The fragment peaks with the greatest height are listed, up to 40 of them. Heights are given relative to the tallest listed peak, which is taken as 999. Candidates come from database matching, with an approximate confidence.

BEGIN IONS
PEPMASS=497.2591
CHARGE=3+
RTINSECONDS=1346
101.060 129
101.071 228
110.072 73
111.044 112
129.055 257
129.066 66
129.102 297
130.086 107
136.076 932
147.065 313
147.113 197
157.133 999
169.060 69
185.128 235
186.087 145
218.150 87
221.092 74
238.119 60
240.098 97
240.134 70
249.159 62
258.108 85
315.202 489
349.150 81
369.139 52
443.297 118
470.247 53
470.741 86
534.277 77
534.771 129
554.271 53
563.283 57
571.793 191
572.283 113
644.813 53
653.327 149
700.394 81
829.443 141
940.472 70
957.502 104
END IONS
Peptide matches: {"ALYGQQEQEKPAK": "near certain"}
PTMs: none
Calculated monoisotopic mass: 1488.7573 Da
Precursor error: -1.2 ppm
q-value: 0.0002
Source protein: U3 small nucleolar RNA-associated protein 18 homolog (wcd, Q9V7P1)
Position in protein: 18-30
Protein's organism: Drosophila melanogaster
Measured neutral mass: 1488.755 Da
Matched peaks: {"immonium Q": 101.071, "y1-H2O": 129.102, "y1-NH3": 130.086, "immonium Y": 136.076, "y1": 147.113, "a2": 157.133, "b2": 185.128, "internal GQ": 186.087, "y2": 218.150, "internal YG": 221.092, "internal QE-H2O": 240.098, "internal QE": 258.108, "y3": 315.202, "internal YGQ": 349.150, "y4": 443.297, "y8-H2O++": 470.247, "y8-NH3++": 470.741, "y9-H2O++": 534.277, "y9-NH3++": 534.771, "y10-NH3++": 563.283, "y10++": 571.793, "y11-NH3++": 644.813, "y11++": 653.327, "y6": 700.394, "y7": 829.443, "y8-NH3": 940.472, "y8": 957.502}

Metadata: The sample was taken from Drosophila melanogaster. Protease used: trypsin. How were the spectra acquired? On Q Exactive, using HCD.